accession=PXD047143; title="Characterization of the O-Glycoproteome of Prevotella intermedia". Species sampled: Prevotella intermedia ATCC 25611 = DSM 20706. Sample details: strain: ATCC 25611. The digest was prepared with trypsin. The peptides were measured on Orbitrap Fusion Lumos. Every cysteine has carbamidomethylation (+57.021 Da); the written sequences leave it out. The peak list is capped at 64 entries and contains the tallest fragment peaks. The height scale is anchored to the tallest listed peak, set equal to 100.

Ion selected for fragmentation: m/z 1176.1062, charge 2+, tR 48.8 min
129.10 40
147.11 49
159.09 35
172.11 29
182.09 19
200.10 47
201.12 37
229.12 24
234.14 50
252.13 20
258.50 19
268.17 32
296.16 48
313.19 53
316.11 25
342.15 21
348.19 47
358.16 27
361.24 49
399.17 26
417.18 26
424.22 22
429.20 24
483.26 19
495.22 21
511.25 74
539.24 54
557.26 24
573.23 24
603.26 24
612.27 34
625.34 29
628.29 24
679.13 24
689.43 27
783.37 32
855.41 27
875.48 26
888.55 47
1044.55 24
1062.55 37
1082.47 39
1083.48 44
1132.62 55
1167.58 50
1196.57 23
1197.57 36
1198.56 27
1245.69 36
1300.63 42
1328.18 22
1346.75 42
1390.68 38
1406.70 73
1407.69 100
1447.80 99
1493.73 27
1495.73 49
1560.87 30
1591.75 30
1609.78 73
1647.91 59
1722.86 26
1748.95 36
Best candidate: EVMGWTSLTTLEDKAQTVTLK
Est. probability: 0.50
Next best: EVMGWTSLTTIEDKAQTVTLK [0.50]
Leucine and isoleucine cannot be told apart here.
Precursor neutral mass: 2350.198 Da
Peak labels (best match):
| m/z | ion |
|---|---|
| 129.10 | y1-H2O |
| 147.11 | y1 |
| 159.09 | imm(W) |
| 201.12 | a2 |
| 229.12 | b2 |
| 342.15 | b3-H2O |
| 358.16 | internal LED |
| 361.24 | y3 |
| 399.17 | b4-H2O |
| 417.18 | b4 |
| 603.26 | b5 |
| 689.43 | y6 |
| 888.55 | y8 |
| 1132.62 | y10 |
| 1167.58 | parent-NH3^2+ |
| 1245.69 | y11 |
| 1346.75 | y12 |
| 1447.80 | y13 |
| 1560.87 | y14 |
| 1591.75 | b14 |
| 1647.91 | y15 |
| 1748.95 | y16 |